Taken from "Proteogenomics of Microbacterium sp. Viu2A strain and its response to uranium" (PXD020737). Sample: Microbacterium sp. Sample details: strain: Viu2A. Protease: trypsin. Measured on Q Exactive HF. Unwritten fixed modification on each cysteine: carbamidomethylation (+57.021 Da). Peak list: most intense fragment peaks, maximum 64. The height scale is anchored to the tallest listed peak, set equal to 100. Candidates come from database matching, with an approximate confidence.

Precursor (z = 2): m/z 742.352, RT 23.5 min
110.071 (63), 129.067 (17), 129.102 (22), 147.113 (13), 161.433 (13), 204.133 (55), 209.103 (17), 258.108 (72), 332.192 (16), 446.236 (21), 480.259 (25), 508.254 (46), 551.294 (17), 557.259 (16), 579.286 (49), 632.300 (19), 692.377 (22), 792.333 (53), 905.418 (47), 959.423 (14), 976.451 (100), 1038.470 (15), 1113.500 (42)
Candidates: {"AGEIHAICGENGAGK": "confident, 99%"}
Modified residues: only the fixed ones
Elemental formula: C60H98N20O22S
Share of listed intensity explained: 98%
Backbone bonds with an ion: 11 of 14
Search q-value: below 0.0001
Observed mass: 1482.689 Da
Annotation: immonium H at 110.071 | b2 at 129.067 | y1-18 at 129.102 | y1 at 147.113 | y2 at 204.133 | int HA at 209.103 | b3 at 258.108 | y4 at 332.192 | y5 at 446.236 | a5 at 480.259 | b5 at 508.254 | a6 at 551.294 | y11^2+ at 557.259 | b6 at 579.286 | y7 at 632.300 | b7 at 692.377 | y8 at 792.333 | y9 at 905.418 | y10-17 at 959.423 | y10 at 976.451 | b10 at 1038.470 | y11 at 1113.500